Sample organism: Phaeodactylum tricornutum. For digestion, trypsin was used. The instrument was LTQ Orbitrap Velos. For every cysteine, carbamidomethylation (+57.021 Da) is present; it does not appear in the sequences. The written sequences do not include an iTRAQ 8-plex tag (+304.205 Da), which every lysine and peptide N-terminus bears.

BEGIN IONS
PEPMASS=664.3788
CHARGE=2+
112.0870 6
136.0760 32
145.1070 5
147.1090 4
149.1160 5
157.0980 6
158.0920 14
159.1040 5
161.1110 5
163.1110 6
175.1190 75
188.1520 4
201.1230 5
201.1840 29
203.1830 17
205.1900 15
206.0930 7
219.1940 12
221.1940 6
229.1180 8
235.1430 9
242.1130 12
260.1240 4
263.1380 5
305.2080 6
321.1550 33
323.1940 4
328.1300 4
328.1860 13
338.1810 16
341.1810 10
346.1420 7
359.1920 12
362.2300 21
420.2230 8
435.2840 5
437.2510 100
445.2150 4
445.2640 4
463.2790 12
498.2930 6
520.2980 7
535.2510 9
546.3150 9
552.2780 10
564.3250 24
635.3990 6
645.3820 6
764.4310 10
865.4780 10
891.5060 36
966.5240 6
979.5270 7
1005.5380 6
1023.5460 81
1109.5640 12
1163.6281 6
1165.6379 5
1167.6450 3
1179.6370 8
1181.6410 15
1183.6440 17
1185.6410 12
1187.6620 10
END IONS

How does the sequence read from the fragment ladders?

Precursor m/z 664.3788, charge 2+, neutral mass 1326.743 Da.

y ladder, starting at 19.018 for water plus a proton, read from the C-terminus:
y1 175.1190: +156.1012 = R
y2 338.1810: +163.0620 = Y
y3 437.2510: +99.0700 = V
y4 552.2780: +115.0270 = D
y6 764.4310: +212.1530 = a gap (could be L/I + V, in either order)
y7 865.4780: +101.0470 = T
y8 966.5240: +101.0460 = T
From: last y ion; to: whole peptide (MH+); difference: 361.23 = G with the terminal +304.21

b ions: N-terminus first, starting mass one proton (1.007):
b1 362.2300: +361.2227 = G with the terminal +304.21
b2 463.2790: +101.0490 = T
b3 564.3250: +101.0460 = T
b(n) 891.5060: +327.1810 = a gap of unknown composition
Mass difference, last b ion to MH+ minus H2O: 418.23 = a gap of unknown composition

That gives GTT<212.1530>DVYR; these steps do not settle the rest.

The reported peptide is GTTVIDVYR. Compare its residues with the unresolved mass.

212.1530 Da is VI, whose residues add up to 212.152.
Total: 1326.745 Da calculated, 1326.743 Da from the precursor.

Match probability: 99%
Peak assignments: imm R-NH3 112.09 | imm Y 136.08 | y1-NH3 158.09 | y1 175.12 | TV internal 201.12 | ID internal 229.12 | VY-CO internal 235.14 | VY internal 263.14 | y2-NH3 321.16 | VID internal 328.19 | y2 338.18 | b1 362.23 | y3-NH3 420.22 | a2 435.28 | y3 437.25 | b2-H2O 445.26 | b2 463.28 | y4-NH3 535.25 | b3-H2O 546.32 | y4 552.28 | b3 564.33 | b4-H2O 645.38 | y6 764.43 | y7 865.48 | b6 891.51 | y8 966.52